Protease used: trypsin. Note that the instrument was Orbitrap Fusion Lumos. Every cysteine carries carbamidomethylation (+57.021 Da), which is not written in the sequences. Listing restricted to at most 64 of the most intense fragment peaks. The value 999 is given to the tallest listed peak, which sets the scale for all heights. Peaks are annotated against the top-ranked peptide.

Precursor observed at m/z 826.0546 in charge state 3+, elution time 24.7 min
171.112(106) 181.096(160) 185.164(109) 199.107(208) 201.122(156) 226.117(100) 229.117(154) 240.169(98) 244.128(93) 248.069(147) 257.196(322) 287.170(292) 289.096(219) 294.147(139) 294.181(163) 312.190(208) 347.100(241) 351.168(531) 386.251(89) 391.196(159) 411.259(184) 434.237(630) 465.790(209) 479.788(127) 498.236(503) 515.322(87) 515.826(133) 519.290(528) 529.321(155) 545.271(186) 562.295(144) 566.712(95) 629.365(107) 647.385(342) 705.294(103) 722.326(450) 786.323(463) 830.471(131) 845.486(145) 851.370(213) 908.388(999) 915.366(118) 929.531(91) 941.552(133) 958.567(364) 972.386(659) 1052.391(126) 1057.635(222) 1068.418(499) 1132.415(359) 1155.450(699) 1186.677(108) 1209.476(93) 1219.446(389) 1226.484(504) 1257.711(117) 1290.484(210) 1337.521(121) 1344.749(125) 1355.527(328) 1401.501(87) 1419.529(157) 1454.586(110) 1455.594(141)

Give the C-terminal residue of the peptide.
Lysine, written K.

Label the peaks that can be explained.
908.388 = y8-CH4SO | 1155.450 = y10-CH4SO | 972.386 = y8 | 434.237 = y4-CH4SO | 351.168 = y3 | 519.290 = b4 | 1226.484 = y11-CH4SO | 498.236 = y4 | 1068.418 = y9-CH4SO | 786.323 = y6 | 722.326 = y6-CH4SO | 1219.446 = y10 | 958.567 = b8 | 1132.415 = y9 | 647.385 = b5 | 1355.527 = y12-CH4SO | 257.196 = b2 | 287.170 = y3-CH4SO | 347.100 = CGE internal | 1057.635 = b9 | 289.096 = CQ internal | 851.370 = y7-CH4SO | 1290.484 = y11 | 199.107 = PT internal | 312.190 = PTI internal | 411.259 = PTIV internal | 294.181 = PTI-H2O internal | 181.096 = PT-H2O internal | 391.196 = KFD internal | 1419.529 = y12 | 201.122 = VE-CO internal | 529.321 = b9^2 | 229.117 = VE internal | 248.069 = SC internal | 845.486 = b7 | 562.295 = y5-CH4SO | 294.147 = y2 | 479.788 = b8^2 | 1344.749 = b12 | 915.366 = y7 | 1257.711 = b11 | 1186.677 = b10 | 629.365 = b11^2 | 171.112 = PT-CO internal | 240.169 = b2-NH3 | 566.712 = y9^2 | 244.128 = DK internal | 386.251 = b3-H2O

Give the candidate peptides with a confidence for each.
KKFDKPTIVEASCGECQFGM[Oxidation]K
Match probability: 99%

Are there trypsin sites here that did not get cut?
2, namely after K1 and K2.

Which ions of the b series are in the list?
b2, b4, b5, b7, b8, b9, b10, b11 and b12.